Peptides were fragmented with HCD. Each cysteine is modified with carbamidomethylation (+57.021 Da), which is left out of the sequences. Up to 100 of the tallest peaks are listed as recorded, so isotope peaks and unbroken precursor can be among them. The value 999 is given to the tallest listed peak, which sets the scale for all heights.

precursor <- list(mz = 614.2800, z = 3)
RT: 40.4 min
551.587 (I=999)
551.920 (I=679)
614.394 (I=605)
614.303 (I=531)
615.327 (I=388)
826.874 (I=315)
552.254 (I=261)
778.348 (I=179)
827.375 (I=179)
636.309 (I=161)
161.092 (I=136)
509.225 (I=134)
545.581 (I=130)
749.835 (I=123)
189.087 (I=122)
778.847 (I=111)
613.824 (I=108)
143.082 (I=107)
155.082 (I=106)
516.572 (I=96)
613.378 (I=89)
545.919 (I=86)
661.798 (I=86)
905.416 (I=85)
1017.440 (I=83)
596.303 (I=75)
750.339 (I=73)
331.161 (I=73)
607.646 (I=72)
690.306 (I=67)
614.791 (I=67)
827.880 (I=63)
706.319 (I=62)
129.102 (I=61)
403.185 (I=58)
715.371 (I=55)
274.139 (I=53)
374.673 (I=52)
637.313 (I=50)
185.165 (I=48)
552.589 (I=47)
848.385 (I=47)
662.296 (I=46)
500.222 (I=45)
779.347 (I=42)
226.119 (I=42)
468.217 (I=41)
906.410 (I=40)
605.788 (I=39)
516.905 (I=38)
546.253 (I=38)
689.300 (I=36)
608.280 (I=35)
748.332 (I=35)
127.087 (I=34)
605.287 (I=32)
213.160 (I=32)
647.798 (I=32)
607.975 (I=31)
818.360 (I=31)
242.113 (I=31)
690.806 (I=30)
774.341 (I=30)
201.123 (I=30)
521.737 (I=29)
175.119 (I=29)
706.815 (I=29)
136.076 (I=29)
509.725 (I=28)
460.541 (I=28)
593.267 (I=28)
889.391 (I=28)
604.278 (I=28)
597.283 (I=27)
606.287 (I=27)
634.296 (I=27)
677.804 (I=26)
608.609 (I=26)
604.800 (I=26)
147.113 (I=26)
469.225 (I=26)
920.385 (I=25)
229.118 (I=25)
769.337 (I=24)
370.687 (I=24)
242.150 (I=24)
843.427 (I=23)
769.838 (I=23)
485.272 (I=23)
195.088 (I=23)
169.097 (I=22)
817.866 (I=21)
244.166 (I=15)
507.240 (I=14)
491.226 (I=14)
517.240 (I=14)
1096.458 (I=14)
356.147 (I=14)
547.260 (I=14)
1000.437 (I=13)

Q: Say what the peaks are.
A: 551.587: y19^3+, 551.920: y19^3+ isotope, 826.874: y19^2+, 552.254: y19^3+ 2nd isotope, 778.348: y18^2+, 827.375: y19^2+ isotope, 636.309: y7, 161.092: a2, 749.835: y17^2+, 189.087: b2, 778.847: y18^2+ isotope, 905.416: y10, 750.339: y17^2+ isotope, 331.161: y4, 827.880: y19^2+ 2nd isotope, 706.319: y16^2+, 274.139: y3, 637.313: y7 isotope, 552.589: y19^3+ 3rd isotope, 848.385: y9, 779.347: y18^2+ 2nd isotope, 226.119: internal GPA, 468.217: y5, 605.788: y13^2+, 608.280: prec-H2O^3+, 818.360: y19-H2O^2+ isotope, 242.113: internal PGS, 521.737: y11^2+, 706.815: y16^2+ isotope, 606.287: y13^2+ isotope, 634.296: y14^2+, 677.804: y15^2+, 608.609: prec-H2O^3+ isotope, 769.337: y18-H2O^2+, 769.838: y18-H2O^2+ isotope, 817.866: y19-H2O^2+

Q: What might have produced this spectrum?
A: STPGSGSGPAHGPDPAHGPAS
Match confidence: 99%